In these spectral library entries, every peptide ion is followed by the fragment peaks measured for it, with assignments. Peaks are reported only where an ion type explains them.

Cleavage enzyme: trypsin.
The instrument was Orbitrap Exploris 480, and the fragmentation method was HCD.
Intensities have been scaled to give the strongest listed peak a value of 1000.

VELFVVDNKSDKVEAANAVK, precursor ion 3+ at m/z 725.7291
229.119 ; intensité 1000 [b2]
917.495 ; intensité 683 [y17^2+]
843.964 ; intensité 648 [y16^2+]
974.036 ; intensité 558 [y18^2+]
794.424 ; intensité 524 [y15^2+]
201.124 ; intensité 438 [a2]
342.203 ; intensité 288 [b3]
744.889 ; intensité 279 [y14^2+]
129.103 ; intensité 270 [y1-H2O]
702.381 ; intensité 170 [y7]
687.372 ; intensité 163 [y13^2+]
147.114 ; intensité 144 [y1]
489.278 ; intensité 141 [b4]
261.162 ; intensité 139 [internal LF]
120.082 ; intensité 137 [immonium F]
201.089 ; intensité 133 [internal EA]
649.698 ; intensité 131 [y18^3+]
1038.573 ; intensité 128 [y19^2+]
965.526 ; intensité 121 [y18-NH3^2+]
314.174 ; intensité 116 [internal VVD]
1131.616 ; intensité 106 [b10]
219.152 ; intensité 97 [internal FV-CO]
785.922 ; intensité 94 [y15-NH3^2+]
801.445 ; intensité 92 [y8]
233.167 ; intensité 89 [internal LF-CO]
612.001 ; intensité 81 [y17^3+]
835.446 ; intensité 80 [y16-NH3^2+]
360.233 ; intensité 75 [internal LFV]
247.148 ; intensité 66 [internal FV]
461.280 ; intensité 65 [a4]
102.056 ; intensité 55 [immonium E]
573.333 ; intensité 53 [y6]
390.207 ; intensité 53 [internal ELF]
908.995 ; intensité 51 [y17-NH3^2+]
317.220 ; intensité 51 [y3]
Match probability: 99%

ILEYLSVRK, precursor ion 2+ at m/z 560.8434
894.510 ; intensité 1000 [y7]
199.182 ; intensité 582 [a2]
765.464 ; intensité 550 [y6]
227.176 ; intensité 359 [b2]
602.401 ; intensité 279 [y5]
489.318 ; intensité 255 [y4]
504.300 ; intensité 210 [y8^2+]
147.114 ; intensité 199 [y1]
129.103 ; intensité 158 [y1-H2O]
447.758 ; intensité 140 [y7^2+]
356.221 ; intensité 118 [b3]
438.752 ; intensité 112 [y7-H2O^2+]
130.087 ; intensité 108 [y1-NH3]
102.056 ; intensité 66 [immonium E]
876.504 ; intensité 62 [y7-H2O]
Match probability: 99%

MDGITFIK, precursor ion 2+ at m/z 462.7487
104.053 ; intensité 1000 [immonium M]
793.449 ; intensité 738 [y7]
678.422 ; intensité 505 [y6]
120.081 ; intensité 311 [immonium F]
508.316 ; intensité 275 [y4]
129.103 ; intensité 267 [y1-H2O]
147.114 ; intensité 224 [y1]
219.081 ; intensité 209 [a2]
247.076 ; intensité 197 [b2]
260.198 ; intensité 152 [y2]
407.267 ; intensité 138 [y3]
130.087 ; intensité 95 [y1-NH3]
304.096 ; intensité 95 [b3]
775.440 ; intensité 88 [y7-H2O]
249.125 ; intensité 86 [internal TF]
272.163 ; intensité 76 [internal GIT]
419.233 ; intensité 75 [internal GITF]
621.403 ; intensité 53 [y5]
387.191 ; intensité 52 [internal DGIT]
233.166 ; intensité 50 [internal FI-CO]
254.152 ; intensité 42 [internal GIT-H2O]
286.143 ; intensité 41 [internal DGI]
261.160 ; intensité 33 [internal FI]
221.130 ; intensité 32 [internal TF-CO]
Match probability: 99%

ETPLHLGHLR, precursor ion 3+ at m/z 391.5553
366.719 ; intensité 1000 [y6^2+]
482.285 ; intensité 647 [y4]
595.368 ; intensité 641 [y5]
471.788 ; intensité 567 [y8^2+]
314.860 ; intensité 490 [y8^3+]
110.072 ; intensité 396 [immonium H]
423.261 ; intensité 375 [y7^2+]
175.120 ; intensité 300 [y1]
732.432 ; intensité 299 [y6]
183.151 ; intensité 264 [internal PL-CO]
251.152 ; intensité 223 [internal LH]
203.104 ; intensité 187 [a2]
348.205 ; intensité 154 [internal PLH]
213.089 ; intensité 128 [b2-H2O]
425.263 ; intensité 114 [y3]
845.509 ; intensité 106 [y7]
102.056 ; intensité 106 [a1]
288.204 ; intensité 98 [y2]
241.646 ; intensité 93 [y4^2+]
298.190 ; intensité 78 [y5^2+]
385.554 ; intensité 74 [precursor-H2O^3+]
211.145 ; intensité 72 [internal PL]
223.156 ; intensité 67 [internal LH-CO]
578.339 ; intensité 61 [y5-NH3]
Match probability: 90%

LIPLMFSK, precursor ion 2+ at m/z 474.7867
722.394 ; intensité 1000 [y6]
199.182 ; intensité 816 [a2]
361.701 ; intensité 736 [y6^2+]
512.257 ; intensité 419 [y4]
625.341 ; intensité 296 [y5]
211.145 ; intensité 229 [internal IP]
183.150 ; intensité 213 [internal IP-CO]
381.216 ; intensité 179 [y3]
342.186 ; intensité 157 [internal PLM]
227.177 ; intensité 142 [b2]
234.146 ; intensité 99 [y2]
489.255 ; intensité 65 [internal PLMF]
129.103 ; intensité 63 [y1-H2O]
576.289 ; intensité 56 [internal PLMFS]
147.114 ; intensité 48 [y1]
704.384 ; intensité 40 [y6-H2O]
216.136 ; intensité 29 [y2-H2O]
366.149 ; intensité 21 [internal MFS]
130.087 ; intensité 19 [y1-NH3]
279.117 ; intensité 18 [internal MF]
251.124 ; intensité 17 [internal MF-CO]
352.695 ; intensité 17 [y6-H2O^2+]
245.134 ; intensité 17 [internal LM]
Match probability: 99%